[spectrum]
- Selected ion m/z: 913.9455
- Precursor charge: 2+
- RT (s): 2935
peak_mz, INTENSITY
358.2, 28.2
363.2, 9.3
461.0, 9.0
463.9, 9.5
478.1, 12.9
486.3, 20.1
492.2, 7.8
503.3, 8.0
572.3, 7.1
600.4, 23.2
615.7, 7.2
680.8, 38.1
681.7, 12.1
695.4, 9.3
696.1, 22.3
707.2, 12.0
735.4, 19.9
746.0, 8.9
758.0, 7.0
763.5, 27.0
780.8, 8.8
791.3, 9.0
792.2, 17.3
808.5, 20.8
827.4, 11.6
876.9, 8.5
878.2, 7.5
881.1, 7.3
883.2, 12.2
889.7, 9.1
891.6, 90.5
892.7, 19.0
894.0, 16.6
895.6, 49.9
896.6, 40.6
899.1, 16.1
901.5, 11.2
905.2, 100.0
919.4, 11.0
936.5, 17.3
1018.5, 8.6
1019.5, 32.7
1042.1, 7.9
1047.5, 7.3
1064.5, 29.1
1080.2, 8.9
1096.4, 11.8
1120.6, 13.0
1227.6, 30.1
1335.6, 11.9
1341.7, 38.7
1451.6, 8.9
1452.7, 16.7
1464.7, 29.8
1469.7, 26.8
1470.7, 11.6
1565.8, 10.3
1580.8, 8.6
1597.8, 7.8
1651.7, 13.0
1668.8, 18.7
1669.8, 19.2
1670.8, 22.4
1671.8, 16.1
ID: [TMT6plex]-QQNYQQTSQETSR
Confidence: high, 99%
Not ruled out: none in contention
Chemical formula: C71[13C]4H120N23[15N]O29; Calculated mass: 1825.8758 Da; Precursor mass error: +0.4 ppm; Matched intensity: 54%; Bonds covered: 10 of 12; From protein: Retinoic acid-induced protein 1 (RAI1, Q7Z5J4); Protein's organism: Homo sapiens; Stretches of unproven order: S8-Q9, S12-R13
Assignments:
y3	363.2
y4	492.2
y7	808.5
y8	936.5
y9	1064.5
y10	1227.6
y11	1341.7
y12	1469.7
b1	358.2
b2	486.3
b3	600.4
b4	763.5
b5	891.6
b6	1019.5
b7	1120.6
b9	1335.6
b10	1464.7
b11	1565.8
y9-NH3	1047.5
y12-NH3	1452.7
a3	572.3
y12^2+ or a4	735.4
p-H2O^2+	905.2
b5 iso1	892.7
y12 iso1	1470.7

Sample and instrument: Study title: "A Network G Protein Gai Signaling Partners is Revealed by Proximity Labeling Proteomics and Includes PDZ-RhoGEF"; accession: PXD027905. The sample comes from Homo sapiens. The digestion used trypsin. These are CID spectra acquired on Orbitrap Fusion. Fragment m/z values are accurate only to about 0.5.